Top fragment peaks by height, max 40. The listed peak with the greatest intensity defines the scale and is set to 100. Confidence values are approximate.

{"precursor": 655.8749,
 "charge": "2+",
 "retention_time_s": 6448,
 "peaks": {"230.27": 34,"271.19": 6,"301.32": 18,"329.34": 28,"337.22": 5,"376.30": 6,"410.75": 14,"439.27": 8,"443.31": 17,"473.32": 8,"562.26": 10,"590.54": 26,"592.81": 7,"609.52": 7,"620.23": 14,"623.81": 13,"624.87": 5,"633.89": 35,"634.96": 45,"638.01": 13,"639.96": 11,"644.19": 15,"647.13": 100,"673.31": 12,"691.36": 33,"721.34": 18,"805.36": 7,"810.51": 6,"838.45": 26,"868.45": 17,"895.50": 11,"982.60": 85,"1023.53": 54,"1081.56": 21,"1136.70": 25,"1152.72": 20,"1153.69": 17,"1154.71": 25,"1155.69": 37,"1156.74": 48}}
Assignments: y2-NH3 at 271.19; a1 at 301.32; b1 at 329.34; b2 at 443.31; y4 at 473.32; a3 at 562.26; y5 at 620.23; p-H2O^2 at 647.13; b4-H2O at 673.31; b4 at 691.36; y6 at 721.34; a5 at 810.51; b5 at 838.45; y7 at 868.45; b6 at 895.50; y8 at 982.60; b7 at 1023.53; b8 at 1136.70
Top candidate: [TMT6plex]-VNFTFGQIR
How sure: 0.99
Formula: C58[13C]4H96N15[15N]O15
Mass error: +0.5 ppm
Matched intensity: 54%
Bond coverage: 8 of 8
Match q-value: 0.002
Source protein: Elongation factor 2 (PAPYR_8680, A0ABQ8UCI6)
Residues: 71-79
Taxon: Paratrimastix pyriformis
Termini: one end was not made by the enzyme

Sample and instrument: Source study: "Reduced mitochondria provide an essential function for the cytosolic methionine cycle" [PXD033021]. Biological source: Paratrimastix pyriformis. The sample: material: cells; tmt channels: differential centrifugation subcellular fractions (LOPIT). The protease here was trypsin. Fragmentation was carried out by CID, with Orbitrap Fusion as the instrument. Low-resolution MS/MS; allow 0.5 m/z on fragment masses.